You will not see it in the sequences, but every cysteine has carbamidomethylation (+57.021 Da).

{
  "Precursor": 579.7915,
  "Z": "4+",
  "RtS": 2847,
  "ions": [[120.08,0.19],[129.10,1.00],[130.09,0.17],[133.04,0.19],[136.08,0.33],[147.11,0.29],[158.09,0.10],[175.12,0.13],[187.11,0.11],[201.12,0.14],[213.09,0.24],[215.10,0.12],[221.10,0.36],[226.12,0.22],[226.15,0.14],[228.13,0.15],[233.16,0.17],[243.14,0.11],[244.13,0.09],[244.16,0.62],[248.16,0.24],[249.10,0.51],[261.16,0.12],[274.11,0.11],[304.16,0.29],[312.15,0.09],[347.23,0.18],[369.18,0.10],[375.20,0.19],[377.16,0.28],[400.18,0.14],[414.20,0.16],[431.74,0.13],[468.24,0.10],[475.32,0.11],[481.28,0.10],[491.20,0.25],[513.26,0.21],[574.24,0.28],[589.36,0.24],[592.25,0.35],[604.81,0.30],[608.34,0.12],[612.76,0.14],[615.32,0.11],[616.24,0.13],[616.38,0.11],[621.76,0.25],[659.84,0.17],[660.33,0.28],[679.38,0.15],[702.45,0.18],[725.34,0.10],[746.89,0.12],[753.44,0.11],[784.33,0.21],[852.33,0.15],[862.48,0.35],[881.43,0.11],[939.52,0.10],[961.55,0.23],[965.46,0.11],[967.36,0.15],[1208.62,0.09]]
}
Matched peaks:
y(1) +K: 147.11
y(2) +T: 248.16
y(3) +V: 347.23
y(4) +K: 475.32
y(5) +N: 589.36
y(6) +L: 702.45
y(7) +C: 862.48
y(7)^2+: 431.74
y(8) +V: 961.55
y(8)^2+: 481.28
b(2) +[Gln->pyro-Glu]-QH: 249.10
b(3) +Q: 377.16
b(4) +N: 491.20
b(5) +T: 592.25
b(7) +ME: 852.33
b(8) +D: 967.36
b(10)^2+ +KF: 621.76
y(1)-H2O: 129.10
y(1)-NH3: 130.09
b(5)-H2O: 574.24
b(10)-H2O^2+: 612.76
a(2): 221.10
immonium F: 120.08
immonium C(cam): 133.04
Proposed peptide: [Gln->pyro-Glu]-QHQNTMEDKFIVCLNKVTK 99%
Modified residues: cyclisation to pyroglutamate on the N-terminus | Molecular formula: C100H162N28O31S2 | Calculated mass: 2315.1402 Da | Mass error: -1.4 ppm | Matched intensity: 49% | Protein match: DNA-dependent protein kinase catalytic subunit (PRKDC, P78527) | Location: 2351-2369 | Order not fixed by the main ion series: Q1-H2, M6-E7, K9-F10
Apparently also in the isolation window: VDINAPDVGVQGPDWHLKMPK, 4+, precursor 579.80. Ions: b(2) 215.10, y(2) 244.16, y(3) 375.20, b(5) 513.26, y(5) 616.38, b(7) 725.34, y(6) 753.44, b(9) 881.43, y(7) 939.52, y(10) 1208.62

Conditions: This one is from Homo sapiens. Experimental condition: clinical group: histologically normal; time: fetal; material: testis; extract: basic reversed-phase peptide fractionation; method: basic reversed-phase fractionation, LTQ Orbitrap Elite; fraction: 12. Digest: trypsin. Which fragmentation method? HCD.